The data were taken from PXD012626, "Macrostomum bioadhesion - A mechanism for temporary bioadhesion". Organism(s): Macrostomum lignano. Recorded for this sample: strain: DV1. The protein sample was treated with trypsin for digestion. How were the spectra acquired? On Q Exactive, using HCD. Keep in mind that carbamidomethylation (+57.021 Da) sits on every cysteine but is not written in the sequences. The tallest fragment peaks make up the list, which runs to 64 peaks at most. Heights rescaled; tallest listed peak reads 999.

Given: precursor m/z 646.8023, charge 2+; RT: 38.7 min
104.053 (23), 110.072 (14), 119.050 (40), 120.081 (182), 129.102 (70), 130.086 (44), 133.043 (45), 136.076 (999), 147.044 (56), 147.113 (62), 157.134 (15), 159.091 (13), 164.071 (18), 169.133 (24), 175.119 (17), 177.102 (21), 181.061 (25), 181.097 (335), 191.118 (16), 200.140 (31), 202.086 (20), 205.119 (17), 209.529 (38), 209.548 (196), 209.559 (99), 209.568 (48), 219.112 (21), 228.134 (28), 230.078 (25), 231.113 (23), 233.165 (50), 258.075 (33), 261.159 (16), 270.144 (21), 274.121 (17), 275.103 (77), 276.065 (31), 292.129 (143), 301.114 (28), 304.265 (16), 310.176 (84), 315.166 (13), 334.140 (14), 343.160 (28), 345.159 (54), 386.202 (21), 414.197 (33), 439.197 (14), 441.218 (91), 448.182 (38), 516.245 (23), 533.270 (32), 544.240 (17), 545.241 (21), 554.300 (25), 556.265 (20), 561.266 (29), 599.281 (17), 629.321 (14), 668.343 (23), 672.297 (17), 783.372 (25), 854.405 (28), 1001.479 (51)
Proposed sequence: YQFADNIMYK - almost certain
Modifications: none; Theoretical neutral mass: 1291.5907 Da; Error: -0.5 ppm; Matched intensity: 60%; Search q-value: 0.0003; Order not fixed by the main ion series: Y1-Q2
Identified fragments:
104.053 23 Imm-M
110.072 14 ?
119.050 40 ?
120.081 182 Imm-F
129.102 70 y1-H2O
130.086 44 y1-NH3
133.043 45 ?
136.076 999 Imm-Y
147.044 56 ?
147.113 62 y1
157.134 15 ?
159.091 13 ?
164.071 18 ?
169.133 24 ?
175.119 17 ?
177.102 21 ?
181.061 25 ?
181.097 335 ?
191.118 16 internal FA-CO
200.140 31 internal NI-CO
202.086 20 ?
205.119 17 ?
209.529 38 ?
209.548 196 ?
209.559 99 ?
209.568 48 ?
219.112 21 internal FA
228.134 28 internal NI
230.078 25 internal DN
231.113 23 ?
233.165 50 ?
258.075 33 ?
261.159 16 ?
270.144 21 ?
274.121 17 b2-H2O
275.103 77 b2-NH3
276.065 31 ?
292.129 143 b2
301.114 28 internal ADN
304.265 16 ?
310.176 84 y2
315.166 13 ?
334.140 14 internal FAD
343.160 28 internal DNI
345.159 54 ?
386.202 21 ?
414.197 33 internal ADNI
439.197 14 b3
441.218 91 y3
448.182 38 internal FADN
516.245 23 ?
533.270 32 ?
544.240 17 ?
545.241 21 ?
554.300 25 y4
556.265 20 y9-H2O²⁺
561.266 29 ?
599.281 17 ?
629.321 14 ?
668.343 23 y5
672.297 17 ?
783.372 25 y6
854.405 28 y7
1001.479 51 y8